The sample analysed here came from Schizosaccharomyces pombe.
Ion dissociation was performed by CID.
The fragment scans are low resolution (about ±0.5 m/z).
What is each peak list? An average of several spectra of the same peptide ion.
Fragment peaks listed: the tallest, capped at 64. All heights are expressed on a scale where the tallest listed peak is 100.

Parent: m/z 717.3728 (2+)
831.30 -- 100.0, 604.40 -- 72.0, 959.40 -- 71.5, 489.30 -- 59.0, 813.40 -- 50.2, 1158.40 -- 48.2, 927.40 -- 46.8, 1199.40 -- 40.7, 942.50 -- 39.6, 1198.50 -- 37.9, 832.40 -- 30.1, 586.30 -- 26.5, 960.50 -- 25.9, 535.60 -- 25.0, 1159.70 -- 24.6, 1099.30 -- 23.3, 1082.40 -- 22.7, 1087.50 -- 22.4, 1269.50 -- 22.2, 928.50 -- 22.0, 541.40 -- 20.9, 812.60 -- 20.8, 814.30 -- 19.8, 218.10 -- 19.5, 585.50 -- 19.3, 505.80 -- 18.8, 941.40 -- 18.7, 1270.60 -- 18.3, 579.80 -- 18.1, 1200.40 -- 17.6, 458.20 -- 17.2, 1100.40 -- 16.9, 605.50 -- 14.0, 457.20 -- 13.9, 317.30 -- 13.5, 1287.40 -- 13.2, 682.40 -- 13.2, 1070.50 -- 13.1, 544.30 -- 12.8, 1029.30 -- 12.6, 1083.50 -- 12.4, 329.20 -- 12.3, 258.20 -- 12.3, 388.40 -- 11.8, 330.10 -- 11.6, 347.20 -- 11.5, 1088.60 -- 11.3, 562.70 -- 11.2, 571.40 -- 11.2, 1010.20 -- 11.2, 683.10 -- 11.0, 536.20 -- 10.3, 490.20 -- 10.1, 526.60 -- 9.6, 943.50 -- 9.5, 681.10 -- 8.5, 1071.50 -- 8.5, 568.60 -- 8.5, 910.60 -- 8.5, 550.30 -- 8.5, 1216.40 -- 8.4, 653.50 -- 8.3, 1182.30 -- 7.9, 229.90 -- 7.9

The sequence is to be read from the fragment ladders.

The uncharged mass of the precursor at m/z 717.3728 (2+) is 1432.731 Da.

y series | from C-terminus | start H2O + H+ (19.018):
y2 218.10: +199.08 = a gap, perhaps A + K/Q
y3 317.30: +99.20 = V
y4 388.40: +71.10 = A
y5 489.30: +100.90 = T
y6 604.40: +115.10 = D
y8 831.30: +226.90 = a gap, perhaps A + R, or K/Q + V, or L/I + N
y9 959.40: +128.10 = K/Q
y10 1087.50: +128.10 = K/Q
y11 1158.40: +70.90 = A
Interval from the last y ion to the full peptide (MH+): 275.34 = a gap, perhaps F + K/Q, or K/Q + M(+15.99)

Starting from a proton (1.007), the b series reads from the N-terminus:
b? 347.20: +346.19 = a gap that this step does not resolve
b? 1216.40: +869.20 = a gap that this step does not resolve
b? 1287.40: +71.00 = A
What is left from the last b ion to MH+ less water: 128.33 = K/Q

What the steps support is [275.34]A(K/Q)(K/Q)[226.90]DTAVA(K/Q); they leave the rest open.

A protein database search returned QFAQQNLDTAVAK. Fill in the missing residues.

275.34: QF, 275.127 by calculation
226.90: NL, 227.127 by calculation
Peptide mass: 1432.731 Da (calculated).

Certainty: 99%
Fragment annotation: 218.10: y2 | 258.20: b2-H2O | 317.30: y3 | 329.20: b3-H2O | 347.20: b3 | 388.40: y4 | 457.20: b4-H2O | 458.20: b4-NH3 | 489.30: y5 | 490.20: y5 isotope | 544.30: y10^2+ | 579.80: y11^2+ | 586.30: b5-NH3 or y6-H2O | 604.40: y6 | 605.50: y6 isotope | 653.50: y12^2+ | 813.40: b7-NH3 or y8-H2O | 831.30: y8 | 832.40: y8 isotope | 927.40: b8-H2O | 928.50: b8-H2O isotope | 941.40: y9-H2O | 959.40: y9 | 960.50: y9 isotope | 1029.30: b9-NH3 | 1070.50: y10-NH3 | 1071.50: y10-NH3 isotope | 1087.50: y10 | 1088.60: y10 isotope | 1158.40: y11 | 1198.50: b11-H2O | 1216.40: b11 | 1269.50: b12-H2O | 1270.60: b12-H2O isotope | 1287.40: b12